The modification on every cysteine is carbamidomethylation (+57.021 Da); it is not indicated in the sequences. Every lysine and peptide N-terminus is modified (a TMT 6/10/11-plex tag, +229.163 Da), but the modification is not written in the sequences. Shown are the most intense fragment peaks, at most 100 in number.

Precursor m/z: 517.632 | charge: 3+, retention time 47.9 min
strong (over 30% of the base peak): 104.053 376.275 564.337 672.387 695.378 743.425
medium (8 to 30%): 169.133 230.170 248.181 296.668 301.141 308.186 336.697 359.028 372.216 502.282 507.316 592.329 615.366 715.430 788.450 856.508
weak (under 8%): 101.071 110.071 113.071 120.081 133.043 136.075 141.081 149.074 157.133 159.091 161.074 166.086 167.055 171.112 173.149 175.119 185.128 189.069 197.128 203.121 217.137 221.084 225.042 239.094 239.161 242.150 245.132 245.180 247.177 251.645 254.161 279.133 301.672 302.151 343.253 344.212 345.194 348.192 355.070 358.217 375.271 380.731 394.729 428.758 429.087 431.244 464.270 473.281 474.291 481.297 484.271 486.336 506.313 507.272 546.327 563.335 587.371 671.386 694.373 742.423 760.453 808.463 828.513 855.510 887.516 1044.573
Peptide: NSALGALMGMK (confidence 99%)
Modifications: only the fixed ones
Formula: C61[13C]8H121N15[15N]2O18S2
Monoisotopic mass: 1549.8726 Da
Explained intensity: 68%
Bond coverage: 10 of 10
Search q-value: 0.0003
Source protein: Uncharacterized protein (DQK91_08250, A0A6P1ZKW6)
Residues: 59-69
Observed mass: 1549.874 Da
Stretches of unproven order: none
Assignments: 104.05 immonium M, 157.13 internal-AL-CO, 161.07 internal-MG-CO, 171.11 internal-LG, 185.13 internal-AL, 189.07 internal-MG, 217.14 internal-LM-CO, 230.17 cleaved tag, 242.15 internal-ALG, 245.13 internal-LM, 254.16 y2(2+), 302.15 internal-LMG, 344.21 b1, 348.19 y4(2+), 376.28 y1, 431.24 b2, 474.29 a3, 484.27 b3-H2O, 502.28 b3, 507.32 y2, 546.33 y3-H2O, 564.34 y3, 587.37 a4, 615.37 b4, 672.39 b5, 695.38 y4, 715.43 a6, 743.43 b6, 808.46 y5, 828.51 a7, 856.51 b7, 1044.57 b9

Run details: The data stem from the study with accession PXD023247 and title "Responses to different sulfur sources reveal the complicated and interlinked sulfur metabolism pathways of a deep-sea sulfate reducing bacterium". Derived from Oceanidesulfovibrio marinus. Experimental condition: run type: fraction series; strain: CS1; material: cells. Proteolysis was carried out with trypsin. Instrument used: Q Exactive Plus. Fragmentation used: HCD.